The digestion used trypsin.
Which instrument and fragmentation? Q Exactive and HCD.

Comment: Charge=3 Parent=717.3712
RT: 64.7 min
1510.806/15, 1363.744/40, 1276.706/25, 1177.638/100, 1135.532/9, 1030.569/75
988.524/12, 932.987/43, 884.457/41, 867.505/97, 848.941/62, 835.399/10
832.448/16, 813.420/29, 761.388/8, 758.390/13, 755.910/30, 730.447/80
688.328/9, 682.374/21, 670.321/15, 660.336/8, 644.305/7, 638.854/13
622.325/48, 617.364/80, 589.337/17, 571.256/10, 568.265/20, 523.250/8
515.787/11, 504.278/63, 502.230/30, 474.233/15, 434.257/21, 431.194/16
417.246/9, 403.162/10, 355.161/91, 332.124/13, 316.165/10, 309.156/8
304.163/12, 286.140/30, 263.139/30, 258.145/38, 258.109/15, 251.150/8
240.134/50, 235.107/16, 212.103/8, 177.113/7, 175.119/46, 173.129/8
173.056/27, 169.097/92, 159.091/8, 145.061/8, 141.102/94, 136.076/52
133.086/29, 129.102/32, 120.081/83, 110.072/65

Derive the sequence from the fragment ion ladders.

The neutral mass of the precursor (m/z 717.3712, 3+) is 2149.092 Da.

y ions read from the C-terminal end; the starting point is water plus a proton (19.018):
y1 175.119: +156.101 = R
y2 304.163: +129.044 = E
y3 417.246: +113.083 = L/I
y4 504.278: +87.032 = S
y5 617.364: +113.086 = L/I
y6 730.447: +113.083 = L/I
y7 867.505: +137.058 = H
y8 1030.569: +163.064 = Y
y9 1177.638: +147.069 = F
y10 1276.706: +99.068 = V
y11 1363.744: +87.038 = S
y12 1510.806: +147.062 = F
Whole peptide (MH+) minus the last y ion: 639.29 = residues left unassigned

b ions: N-terminus first, starting mass one proton (1.007):
b2 173.056: +172.049 = a gap consistent with D + G
b3 286.140: +113.084 = L/I

Given the precursor mass, the b ion at 286.140 and the y ion at 1510.806 break bonds that are 354.16 apart: residues left unassigned

Combined: (172.049 Da)L(354.16 Da)FSVFYHLLSLER. These steps give only the mass of each gap. Any L could be I.

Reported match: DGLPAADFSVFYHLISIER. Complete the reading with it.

DG weighs 172.048, for the gap of 172.049.
PAAD weighs 354.154, for the gap of 354.16.
The peptide's calculated mass is 2149.084 Da.

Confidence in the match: 99%
Labelled peaks:
y1	175.119
y2	304.163
y3	417.246
y4	504.278
y5	617.364
y6	730.447
y7	867.505
y7++	434.257
y8	1030.569
y8++	515.787
y9	1177.638
y10	1276.706
y10++	638.854
y11	1363.744
y11++	682.374
y12	1510.806
y12++	755.910
y13++	813.420
y14++	848.941
y15++	884.457
y16++	932.987
y16+++	622.325
b2	173.056
b3	286.140
a2	145.061
a3	258.145
internal-PA-CO	141.102
internal-PA	169.097
internal-FS	235.107
internal-PAA	240.134
internal-HL	251.150
internal-AAD	258.109
internal-PAAD	355.161
internal-PAADF	502.230
imm H	110.072
imm F	120.081
imm Y	136.076